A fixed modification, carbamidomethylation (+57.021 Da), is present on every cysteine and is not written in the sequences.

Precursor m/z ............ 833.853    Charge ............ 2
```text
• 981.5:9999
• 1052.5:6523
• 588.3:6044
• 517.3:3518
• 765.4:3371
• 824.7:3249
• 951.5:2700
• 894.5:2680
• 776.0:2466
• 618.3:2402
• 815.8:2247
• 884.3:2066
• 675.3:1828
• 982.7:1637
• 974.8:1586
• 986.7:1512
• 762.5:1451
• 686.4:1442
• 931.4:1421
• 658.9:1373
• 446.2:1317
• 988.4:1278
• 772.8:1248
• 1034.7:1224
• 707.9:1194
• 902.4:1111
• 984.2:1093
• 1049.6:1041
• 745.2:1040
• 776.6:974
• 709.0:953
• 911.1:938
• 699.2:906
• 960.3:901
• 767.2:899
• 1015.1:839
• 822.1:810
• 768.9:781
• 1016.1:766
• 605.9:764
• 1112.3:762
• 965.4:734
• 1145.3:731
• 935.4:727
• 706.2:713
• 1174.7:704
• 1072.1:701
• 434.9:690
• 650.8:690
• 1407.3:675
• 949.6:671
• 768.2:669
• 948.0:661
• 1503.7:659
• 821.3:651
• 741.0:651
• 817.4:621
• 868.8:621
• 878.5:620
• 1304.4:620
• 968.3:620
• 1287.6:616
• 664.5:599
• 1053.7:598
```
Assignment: SFQT(ph)AASEFNDELK 60% or S(ph)FQTAASEFNDELK 40%
Too few site-determining ions to place the modification firmly.
Observed mass: 1665.691 Da
Peak annotations for the first candidate: 618.3 -> y5 | 765.4 -> y6 | 894.5 -> y7 | 981.5 -> y8 | 1052.5 -> y9 | 1304.4 -> y11 | 686.4 -> b6 | 902.4 -> b8 | 1049.6 -> b9 | 1287.6 -> y11-NH3 | 707.9 -> y12-H2O²⁺ | 446.2 -> b4-H3PO4 | 517.3 -> b5-H3PO4 | 588.3 -> b6-H3PO4 | 675.3 -> b7-H3PO4 | 884.3 -> b8-H2O | 951.5 -> b9-H3PO4 | 1503.7 -> b13-NH3 | 824.7 -> precursor-H2O²⁺ | 1053.7 -> y9 M+1

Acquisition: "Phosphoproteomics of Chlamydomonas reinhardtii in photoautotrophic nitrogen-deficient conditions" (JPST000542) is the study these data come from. Conditions of this sample: organism: Chlamydomonas reinhardtii; material: cells; genotype: tar1-1 mutant; medium: photoautotrophic, nitrogen-deficient, air with 5% CO2. Digestion enzyme: trypsin. For these measurements the instrument was LTQ Orbitrap. The fragment scans are low resolution (about ±0.5 m/z).